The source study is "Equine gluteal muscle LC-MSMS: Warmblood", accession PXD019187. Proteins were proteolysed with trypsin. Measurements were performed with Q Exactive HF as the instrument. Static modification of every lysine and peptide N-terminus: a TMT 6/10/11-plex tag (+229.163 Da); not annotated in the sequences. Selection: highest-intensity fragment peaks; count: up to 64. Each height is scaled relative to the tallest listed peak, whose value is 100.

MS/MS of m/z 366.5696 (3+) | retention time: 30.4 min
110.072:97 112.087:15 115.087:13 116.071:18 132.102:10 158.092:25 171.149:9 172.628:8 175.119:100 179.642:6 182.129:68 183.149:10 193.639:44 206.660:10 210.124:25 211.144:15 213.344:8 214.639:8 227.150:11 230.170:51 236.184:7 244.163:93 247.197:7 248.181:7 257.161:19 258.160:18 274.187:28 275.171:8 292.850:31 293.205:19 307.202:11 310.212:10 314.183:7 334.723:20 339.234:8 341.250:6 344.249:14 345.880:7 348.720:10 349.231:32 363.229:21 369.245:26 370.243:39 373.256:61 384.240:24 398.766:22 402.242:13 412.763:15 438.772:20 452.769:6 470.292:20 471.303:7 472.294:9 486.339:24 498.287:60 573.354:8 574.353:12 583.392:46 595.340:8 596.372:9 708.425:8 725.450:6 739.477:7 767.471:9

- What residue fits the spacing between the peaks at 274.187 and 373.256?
  Gap 99.069: valine (V), residue mass 99.068.

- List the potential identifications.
  REPLVVR, very high, 99%

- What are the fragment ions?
  112.087 -> imm R-NH3 | 158.092 -> y1-NH3 | 175.119 -> y1 | 193.639 -> b1++ | 230.170 -> intact tag | 257.161 -> y2-NH3 | 258.160 -> b2++ | 274.187 -> y2 | 310.212 -> internal PLV | 363.229 -> b4++ | 373.256 -> y3 | 412.763 -> b5++ | 486.339 -> y4 | 498.287 -> b2-NH3 | 583.392 -> y5 | 595.340 -> b3-NH3 | 708.425 -> b4-NH3 | 725.450 -> b4

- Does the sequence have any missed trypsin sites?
  Missed after R1; count 1.